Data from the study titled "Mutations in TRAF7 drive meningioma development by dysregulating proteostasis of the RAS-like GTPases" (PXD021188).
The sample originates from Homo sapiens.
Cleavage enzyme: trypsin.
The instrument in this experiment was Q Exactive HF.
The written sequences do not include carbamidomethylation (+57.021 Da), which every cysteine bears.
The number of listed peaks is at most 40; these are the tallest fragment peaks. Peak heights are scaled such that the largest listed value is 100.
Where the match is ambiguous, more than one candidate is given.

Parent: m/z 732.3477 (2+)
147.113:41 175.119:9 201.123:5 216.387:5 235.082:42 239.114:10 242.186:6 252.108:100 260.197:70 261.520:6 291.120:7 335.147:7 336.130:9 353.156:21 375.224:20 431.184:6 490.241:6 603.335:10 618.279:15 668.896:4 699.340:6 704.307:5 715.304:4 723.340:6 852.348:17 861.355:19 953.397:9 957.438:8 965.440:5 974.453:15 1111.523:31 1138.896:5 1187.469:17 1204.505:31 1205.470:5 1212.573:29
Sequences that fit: {"NHTHQQDIDDLK": "99%"}
PTMs: none; Molecular formula: C60H94N20O23; Monoisotopic mass: 1462.6801 Da; Explained intensity: 85%; Bonds covered: 8 of 11; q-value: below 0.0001; Source protein: Protein max (MAX, P61244); Taxon: Homo sapiens; Neutral mass: 1462.681 Da
Annotation: 147.113 y1 | 260.197 y2 | 375.224 y3 | 490.241 y4 | 603.335 y5 | 1111.523 y9 | 1212.573 y10 | 252.108 b2 | 353.156 b3 | 618.279 b5 | 861.355 b7 | 431.184 b7(2+) | 974.453 b8 | 1204.505 b10 | 242.186 y2-H2O | 957.438 y8-NH3 | 235.082 b2-NH3 | 335.147 b3-H2O | 336.130 b3-NH3 | 1187.469 b10-NH3 | 723.340 p-H2O(2+) | 239.114 HT internal